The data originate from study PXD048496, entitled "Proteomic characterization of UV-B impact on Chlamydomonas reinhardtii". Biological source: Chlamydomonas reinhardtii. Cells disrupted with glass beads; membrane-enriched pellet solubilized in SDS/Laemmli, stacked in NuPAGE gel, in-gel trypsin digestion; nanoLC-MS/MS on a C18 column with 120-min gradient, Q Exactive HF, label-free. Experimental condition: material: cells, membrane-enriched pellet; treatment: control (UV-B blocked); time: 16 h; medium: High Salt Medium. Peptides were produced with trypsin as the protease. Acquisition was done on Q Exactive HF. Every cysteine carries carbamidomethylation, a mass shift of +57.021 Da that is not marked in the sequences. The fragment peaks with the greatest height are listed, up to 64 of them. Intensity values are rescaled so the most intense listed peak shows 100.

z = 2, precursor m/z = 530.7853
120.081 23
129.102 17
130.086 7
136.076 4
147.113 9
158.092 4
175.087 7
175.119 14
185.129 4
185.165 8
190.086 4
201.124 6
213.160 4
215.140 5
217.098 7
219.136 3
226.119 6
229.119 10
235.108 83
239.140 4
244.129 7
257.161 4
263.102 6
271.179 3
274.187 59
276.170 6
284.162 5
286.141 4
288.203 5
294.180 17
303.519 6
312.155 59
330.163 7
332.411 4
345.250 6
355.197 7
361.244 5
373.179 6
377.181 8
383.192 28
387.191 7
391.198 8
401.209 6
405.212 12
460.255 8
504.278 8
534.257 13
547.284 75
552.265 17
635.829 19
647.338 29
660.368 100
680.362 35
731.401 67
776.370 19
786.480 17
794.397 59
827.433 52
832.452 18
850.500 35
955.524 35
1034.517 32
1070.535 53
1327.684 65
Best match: (fo)-SLTAISADVR, 85%
PTMs: formylation on the N-terminus
Monoisotopic mass: 1059.5560 Da
Protein match: Acetyltransferase component of pyruvate dehydrogenase complex (CHLRE_09g386735v5, A0A2K3DCF4)
Protein positions: 510-519
Precursor neutral mass: 1059.556 Da
Order taken from the database: S1-L2, A7-D8
Identified fragments: 660.37 is y6 | 547.28 is y5 | 731.40 is y7 | 312.16 is b3-H2O | 274.19 is y2 | 383.19 is b4-H2O | 832.45 is y8 | 175.12 is y1 | 229.12 is b2 | 460.26 is y4 | 387.19 is int(ISAD) | 330.16 is b3 | 401.21 is b4 | 201.12 is a2 | 158.09 is y1-NH3 | 286.14 is int(ADV) | 257.16 is y2-NH3